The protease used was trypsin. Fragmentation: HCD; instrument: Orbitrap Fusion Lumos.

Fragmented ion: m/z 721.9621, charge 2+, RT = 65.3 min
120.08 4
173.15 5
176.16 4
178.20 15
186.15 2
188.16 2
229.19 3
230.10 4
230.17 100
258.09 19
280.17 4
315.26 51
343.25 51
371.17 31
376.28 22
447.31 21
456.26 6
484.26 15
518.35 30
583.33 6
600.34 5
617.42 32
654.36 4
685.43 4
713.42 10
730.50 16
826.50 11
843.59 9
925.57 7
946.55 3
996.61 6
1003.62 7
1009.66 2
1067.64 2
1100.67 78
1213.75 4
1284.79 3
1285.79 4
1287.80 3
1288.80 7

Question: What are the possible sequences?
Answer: (tmt)-IPC(cam)LIVAAK(tmt) (very strong)

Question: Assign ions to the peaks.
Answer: y1 376.28, y2 447.31, y3 518.35, y4 617.42, y5 730.50, y6 843.59, y7 1003.62, y8 1100.67, b1 343.25, b3 600.34, b4 713.42, b5 826.50, b6 925.57, b7 996.61, b8 1067.64, a1 315.26, a4 685.43, internal PC(cam)-28 230.10, internal PC(cam) 258.09, internal PC(cam)L 371.17, internal PC(cam)LI 484.26, internal PC(cam)LIV 583.33, internal PC(cam)LIVA 654.36, tag ion 230.17